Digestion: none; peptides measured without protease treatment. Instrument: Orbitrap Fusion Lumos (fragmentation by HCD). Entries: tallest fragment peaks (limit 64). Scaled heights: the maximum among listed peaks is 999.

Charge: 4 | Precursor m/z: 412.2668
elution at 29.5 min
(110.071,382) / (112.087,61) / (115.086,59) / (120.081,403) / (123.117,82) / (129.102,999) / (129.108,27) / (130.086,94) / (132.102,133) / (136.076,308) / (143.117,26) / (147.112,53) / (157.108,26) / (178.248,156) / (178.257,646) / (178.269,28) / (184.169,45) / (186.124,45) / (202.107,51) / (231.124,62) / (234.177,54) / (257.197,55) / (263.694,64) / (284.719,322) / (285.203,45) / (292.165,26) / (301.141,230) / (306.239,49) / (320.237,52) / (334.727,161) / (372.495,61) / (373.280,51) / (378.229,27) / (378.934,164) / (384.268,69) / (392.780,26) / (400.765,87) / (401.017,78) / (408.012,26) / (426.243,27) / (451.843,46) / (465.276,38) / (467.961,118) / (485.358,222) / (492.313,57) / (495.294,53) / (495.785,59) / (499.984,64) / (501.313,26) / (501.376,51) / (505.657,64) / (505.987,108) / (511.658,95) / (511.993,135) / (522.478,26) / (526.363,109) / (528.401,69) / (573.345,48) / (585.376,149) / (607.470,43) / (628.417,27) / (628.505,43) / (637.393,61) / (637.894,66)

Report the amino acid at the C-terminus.
It is leucine or isoleucine (L/I).

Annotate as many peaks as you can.
y1 +L = 132.10 | y3 +KL = 373.28 | y4 +K = 501.38 | b2 +RK = 285.20 | b4^2 +LK = 263.69 | b5^2 +I = 320.24 | b6^2 +Q = 384.27 | b9^2 +QSY = 573.35 | b10^2 +K = 637.39 | b11^3 +K = 467.96 | b12^3 +L = 505.66 | y8-H2O^2 = 495.29 | y8-NH3^2 = 495.79 | p-NH3^4 = 408.01 | Imm-R-NH3 = 112.09 | Imm-Y = 136.08 | b12^3 iso1 = 505.99 | b10^2 iso1 = 637.89

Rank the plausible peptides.
1) RKLKIQQSYKKLL, 99%